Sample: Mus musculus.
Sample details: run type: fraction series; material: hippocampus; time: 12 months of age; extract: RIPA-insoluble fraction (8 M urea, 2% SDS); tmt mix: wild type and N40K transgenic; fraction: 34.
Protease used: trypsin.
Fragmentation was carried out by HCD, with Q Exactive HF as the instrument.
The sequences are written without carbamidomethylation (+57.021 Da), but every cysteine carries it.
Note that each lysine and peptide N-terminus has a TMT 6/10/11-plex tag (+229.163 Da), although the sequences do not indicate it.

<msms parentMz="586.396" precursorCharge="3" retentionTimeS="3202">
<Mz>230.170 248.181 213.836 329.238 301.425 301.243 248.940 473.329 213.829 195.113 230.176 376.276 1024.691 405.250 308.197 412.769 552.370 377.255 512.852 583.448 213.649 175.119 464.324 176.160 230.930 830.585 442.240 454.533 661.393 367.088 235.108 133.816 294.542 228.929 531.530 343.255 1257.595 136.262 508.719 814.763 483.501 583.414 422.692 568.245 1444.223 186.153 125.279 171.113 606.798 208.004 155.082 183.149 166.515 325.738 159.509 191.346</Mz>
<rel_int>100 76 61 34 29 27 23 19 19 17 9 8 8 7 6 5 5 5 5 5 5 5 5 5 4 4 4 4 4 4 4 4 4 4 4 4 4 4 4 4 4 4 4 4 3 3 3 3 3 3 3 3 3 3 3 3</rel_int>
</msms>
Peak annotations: {"376.276": "y1 +K", "473.329": "y2 +P", "830.585": "y3 +K", "464.324": "y4++ +P", "1024.691": "y5 +P", "512.852": "y5++", "329.238": "b1 +V", "301.243": "a1", "230.170": "intact tag"}
Proposed sequence: VPPPLPPKPK, very strong, 99%
Modified residues: only the fixed ones | Calculated monoisotopic mass: 1756.1583 Da | Share of listed intensity explained: 35% | Bond coverage: 6 of 9 | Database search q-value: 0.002 | Species: Mus musculus | Order not shown by the fragments: P2-L5